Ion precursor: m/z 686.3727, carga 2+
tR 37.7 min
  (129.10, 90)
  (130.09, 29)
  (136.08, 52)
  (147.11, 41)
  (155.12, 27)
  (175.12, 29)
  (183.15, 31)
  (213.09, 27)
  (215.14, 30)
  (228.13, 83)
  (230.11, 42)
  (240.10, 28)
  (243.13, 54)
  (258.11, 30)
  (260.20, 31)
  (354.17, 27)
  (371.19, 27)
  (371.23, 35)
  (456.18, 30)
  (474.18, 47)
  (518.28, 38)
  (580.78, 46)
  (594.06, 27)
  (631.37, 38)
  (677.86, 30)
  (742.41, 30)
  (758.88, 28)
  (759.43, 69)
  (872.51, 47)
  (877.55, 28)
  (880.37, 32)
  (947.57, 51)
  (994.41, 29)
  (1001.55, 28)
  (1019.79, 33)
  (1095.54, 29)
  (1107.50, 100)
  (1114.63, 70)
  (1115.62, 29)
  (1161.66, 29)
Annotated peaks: y1 +K (147.11) | y2 +L (260.20) | y4 +EE (518.28) | y5 +L (631.37) | y6 +Q (759.43) | y7 +I (872.51) | y8 +E (1001.55) | y9 +L (1114.63) | b2 +QE (258.11) | b3 +L (371.19) | y1-H2O (129.10) | y1-NH3 (130.09) | y3-H2O (371.23) | b2-H2O (240.10) | b3-NH3 (354.17) | a2 (230.11) | precursor-NH3^2+ (677.86) | internal EL-CO (215.14) | internal EL (243.13)
Candidate: QELEIQLEELK
Posterior probability: 99%
PTMs: none | Calculated monoisotopic mass: 1370.7293 Da | Error: +1.1 ppm | Bond coverage: 8 of 10 | Species: Flavobacterium johnsoniae | Neutral mass: 1370.731 Da | Order not fixed by the main ion series: Q1-E2

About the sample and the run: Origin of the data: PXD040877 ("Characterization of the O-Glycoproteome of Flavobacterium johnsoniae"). organism=Flavobacterium johnsoniae UW101. Protein digestion was performed with trypsin. Acquisition was done on Orbitrap Fusion Lumos.